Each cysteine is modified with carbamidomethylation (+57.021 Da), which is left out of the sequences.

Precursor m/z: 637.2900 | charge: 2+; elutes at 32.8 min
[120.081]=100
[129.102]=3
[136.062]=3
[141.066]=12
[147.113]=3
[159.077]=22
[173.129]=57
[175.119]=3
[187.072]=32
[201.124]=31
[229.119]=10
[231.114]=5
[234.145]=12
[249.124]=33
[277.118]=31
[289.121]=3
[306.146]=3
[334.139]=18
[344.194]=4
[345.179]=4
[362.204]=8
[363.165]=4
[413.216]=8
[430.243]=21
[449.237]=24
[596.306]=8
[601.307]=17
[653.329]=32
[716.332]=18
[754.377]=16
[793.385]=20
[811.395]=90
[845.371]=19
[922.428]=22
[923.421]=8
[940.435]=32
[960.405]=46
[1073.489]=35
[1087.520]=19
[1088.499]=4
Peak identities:
147.11,y1+ +K
234.15,y2+ +S
362.20,y3+ +Q
449.24,y4+ +S
596.31,y5+ +F
653.33,y6+ +G
754.38,y7+ +T
811.40,y8+ +G
940.44,y9+ +E
1087.52,y10+ +F
187.07,b2+ +GE
334.14,b3+ +F
129.10,y1-H2O+
344.19,y3-H2O+
345.18,y3-NH3+
793.39,y8-H2O+
922.43,y9-H2O+
923.42,y9-NH3+
159.08,a2+
306.15,a3+
249.12,internal EF-CO
277.12,internal EF
363.17,internal FSQ
120.08,imm. F
Sequence: GEFEGTGFSQSK (0.99)
Mods: none
Molecular formula: C55H80N14O21
Monoisotopic mass: 1272.5622 Da
Explained intensity: 65%
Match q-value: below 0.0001
Protein match: Outer membrane protein, hypothetical (BruAb1_0116, F8WJU4)
Location: 158-169
Protein's organism: Brucella abortus

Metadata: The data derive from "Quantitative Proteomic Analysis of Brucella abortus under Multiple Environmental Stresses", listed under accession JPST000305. The sample material stems from Brucella abortus. Recorded for this sample: strain: 104-M; material: cells. Digest: trypsin. Spectrometer: Q Exactive.